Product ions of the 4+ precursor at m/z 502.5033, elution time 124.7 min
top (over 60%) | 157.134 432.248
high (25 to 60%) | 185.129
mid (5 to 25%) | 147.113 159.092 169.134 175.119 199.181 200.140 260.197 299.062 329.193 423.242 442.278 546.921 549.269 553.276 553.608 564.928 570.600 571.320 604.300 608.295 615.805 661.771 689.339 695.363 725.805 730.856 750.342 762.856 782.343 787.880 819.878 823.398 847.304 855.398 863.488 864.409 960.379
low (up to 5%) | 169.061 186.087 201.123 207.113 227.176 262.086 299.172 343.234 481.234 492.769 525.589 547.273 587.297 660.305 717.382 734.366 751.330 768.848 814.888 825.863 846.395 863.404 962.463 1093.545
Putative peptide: ALIANM[+15.9949]FHDDFRYHLK
Conf.: 0.99
Mods: oxidation on M6; Chemical formula: C92H135N25O24S; Calculated mass: 2005.9833 Da; Share of listed intensity explained: 66%; Bonds covered: 10 of 15; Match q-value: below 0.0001
Explained peaks:
147.113 y(1)
157.134 a(2)
185.129 b(2)
186.087 internal-AN
199.181 internal-LI-CO
227.176 internal-LI
260.197 y(2)
262.086 internal-NM[+15.9949]
299.172 internal-IAN
432.248 y(6)^2
546.921 y(12)^3
547.273 y(8)^2
570.600 y(13)^3
604.300 internal-FRYH
608.295 y(14)^3
615.805 y(9)^2
689.339 y(10)^2
730.856 y(11)-CH4SO^2
762.856 y(11)^2
787.880 y(12)-CH4SO^2
819.878 y(12)^2
823.398 y(13)-CH4SO^2
846.395 y(13)-H2O^2
855.398 y(13)^2
863.488 y(6)
1093.545 y(8)

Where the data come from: The sample was taken from Drosophila melanogaster. Conditions of this sample: strain: S2R+; material: cells; genotype: control knockdown (lacZ dsRNA). The digesting enzyme was trypsin. MS instrument: Q Exactive Plus | fragmentation: HCD.